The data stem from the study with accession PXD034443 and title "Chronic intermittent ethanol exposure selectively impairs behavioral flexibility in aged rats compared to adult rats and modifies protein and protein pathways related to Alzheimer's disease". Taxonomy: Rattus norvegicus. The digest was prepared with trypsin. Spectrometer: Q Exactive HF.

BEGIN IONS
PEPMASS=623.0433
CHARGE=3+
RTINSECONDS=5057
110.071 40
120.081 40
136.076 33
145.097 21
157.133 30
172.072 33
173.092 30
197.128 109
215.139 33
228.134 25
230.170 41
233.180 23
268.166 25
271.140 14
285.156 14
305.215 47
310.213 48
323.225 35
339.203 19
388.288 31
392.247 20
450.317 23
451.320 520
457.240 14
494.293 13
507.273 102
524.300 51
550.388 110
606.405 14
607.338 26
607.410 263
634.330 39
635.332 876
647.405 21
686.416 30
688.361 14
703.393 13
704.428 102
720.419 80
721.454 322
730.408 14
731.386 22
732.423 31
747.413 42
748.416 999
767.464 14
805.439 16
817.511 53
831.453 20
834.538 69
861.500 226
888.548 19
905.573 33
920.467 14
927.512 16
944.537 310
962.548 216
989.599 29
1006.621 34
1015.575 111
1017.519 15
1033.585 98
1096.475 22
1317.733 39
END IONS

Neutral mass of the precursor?
1866.108 Da, where the mass equals 3 times (m/z − 1.00728).

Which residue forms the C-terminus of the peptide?
Lysine (K)

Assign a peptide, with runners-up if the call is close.
#1 [TMTpro]-SDQIITAINGVK[TMTpro], 0.99

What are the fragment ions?
internal TA-CO at 145.097, internal NG at 172.072, internal TA at 173.092, internal IT-H2O at 197.128, internal IT at 215.139, internal IN at 228.134, internal NGV at 271.140, internal ING at 285.156, intact tag at 305.215, b1 at 392.247, y1 at 451.320, b2 at 507.273, y2 at 550.388, a3 at 607.338, y3 at 607.410, b3 at 635.332, y4-NH3 at 704.428, a4 at 720.419, y4 at 721.454, b4-H2O at 730.408, b4-NH3 at 731.386, b4 at 748.416, y5-NH3 at 817.511, y5 at 834.538, b5 at 861.500, y6-NH3 at 888.548, y6 at 905.573, b6-H2O at 944.537, b6 at 962.548, y7-NH3 at 989.599, y7 at 1006.621, b7-H2O at 1015.575, b7 at 1033.585, b10 at 1317.733